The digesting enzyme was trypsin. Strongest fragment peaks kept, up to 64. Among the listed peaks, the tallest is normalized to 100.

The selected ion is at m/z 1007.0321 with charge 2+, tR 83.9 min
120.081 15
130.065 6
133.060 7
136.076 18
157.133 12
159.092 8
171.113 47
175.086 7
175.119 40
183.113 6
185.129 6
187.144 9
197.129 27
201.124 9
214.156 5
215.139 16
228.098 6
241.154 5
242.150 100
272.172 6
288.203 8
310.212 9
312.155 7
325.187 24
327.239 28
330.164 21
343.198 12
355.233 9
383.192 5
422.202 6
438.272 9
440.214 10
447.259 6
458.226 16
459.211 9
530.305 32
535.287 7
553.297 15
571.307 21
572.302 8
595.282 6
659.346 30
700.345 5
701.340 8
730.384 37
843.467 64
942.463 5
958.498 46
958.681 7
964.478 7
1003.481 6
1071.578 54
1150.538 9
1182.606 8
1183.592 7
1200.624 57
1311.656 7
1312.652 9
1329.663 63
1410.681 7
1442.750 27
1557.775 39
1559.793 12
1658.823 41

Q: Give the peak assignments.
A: y1+ +R = 175.119 | y2+ +L = 288.203 | y4+ +NQ = 530.305 | y5+ +E = 659.346 | y6+ +A = 730.384 | y7+ +L = 843.467 | y8+ +D = 958.498 | y9+ +L = 1071.578 | y10+ +E = 1200.624 | y11+ +E = 1329.663 | y12+ +L = 1442.750 | y13+ +D = 1557.775 | y14+ +T = 1658.823 | b2+ +IG = 171.113 | b3+ +A = 242.150 | b4+ +L = 355.233 | b6+ +TD = 571.307 | y10-H2O+ = 1182.606 | y10-NH3+ = 1183.592 | y11-H2O+ = 1311.656 | b5-H2O+ = 438.272 | b6-H2O+ = 553.297 | a3+ = 214.156 | a4+ = 327.239 | AL-CO internal = 157.133 | AL internal = 185.129 | LT-CO internal = 187.144 | LT-H2O internal = 197.129 | LT internal = 215.139 | LTD-H2O internal = 312.155 | LTD internal = 330.164 | GALT internal = 343.198 | TDLE internal = 459.211 | y11-H2O+ iso1 = 1312.652

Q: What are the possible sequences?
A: IGALTDLEELDLAENQLR
Conf.: near certain, 99%

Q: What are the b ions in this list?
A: b2, b3, b4 and b6.

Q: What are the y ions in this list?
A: y1, y2, y4, y5, y6, y7, y8, y9, y10, y11, y12, y13 and y14.

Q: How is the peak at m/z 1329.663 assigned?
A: The peak at m/z 1329.663 is assigned to y11+, which represents the last 11 residues (EELDLAENQLR), charge 1+.

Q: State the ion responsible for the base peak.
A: For m/z 242.150, the assignment is b3+: the first 3 residues (IGA), charge 1+.